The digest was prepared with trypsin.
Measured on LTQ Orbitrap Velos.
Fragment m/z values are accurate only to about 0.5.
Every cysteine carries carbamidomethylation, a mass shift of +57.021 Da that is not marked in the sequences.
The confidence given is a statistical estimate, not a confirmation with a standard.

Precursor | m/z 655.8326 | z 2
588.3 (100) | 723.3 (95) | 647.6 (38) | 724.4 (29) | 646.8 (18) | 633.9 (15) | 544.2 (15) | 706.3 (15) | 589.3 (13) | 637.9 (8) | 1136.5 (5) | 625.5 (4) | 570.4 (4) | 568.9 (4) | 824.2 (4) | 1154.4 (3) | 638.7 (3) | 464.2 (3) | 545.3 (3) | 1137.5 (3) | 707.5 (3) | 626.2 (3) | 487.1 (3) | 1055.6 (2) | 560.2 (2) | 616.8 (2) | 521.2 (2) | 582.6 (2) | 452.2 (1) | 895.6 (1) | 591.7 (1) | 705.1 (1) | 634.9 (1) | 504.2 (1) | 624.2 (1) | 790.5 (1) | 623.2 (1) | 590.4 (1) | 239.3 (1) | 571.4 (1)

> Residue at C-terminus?
The residue is arginine (R).

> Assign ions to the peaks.
487.1 y5, 588.3 y6 +T, 464.2 y9++ +HSD, 1055.6 y10 +Q, 1154.4 y11 +V, 723.3 b6, 824.2 b7 +T, 570.4 y6-H2O, 706.3 b6-NH3, 646.8 prec-H2O++, 647.6 prec-NH3++, 571.4 y6-H2O 13C, 589.3 y6 13C, 707.5 b6-NH3 13C, 724.4 b6 13C

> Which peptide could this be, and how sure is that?
RVQHSDTPSGAR, secure

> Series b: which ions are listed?
b6 and b7.

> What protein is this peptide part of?
Anoctamin-1 (ANO1, Q5XXA6), residues 82 to 93.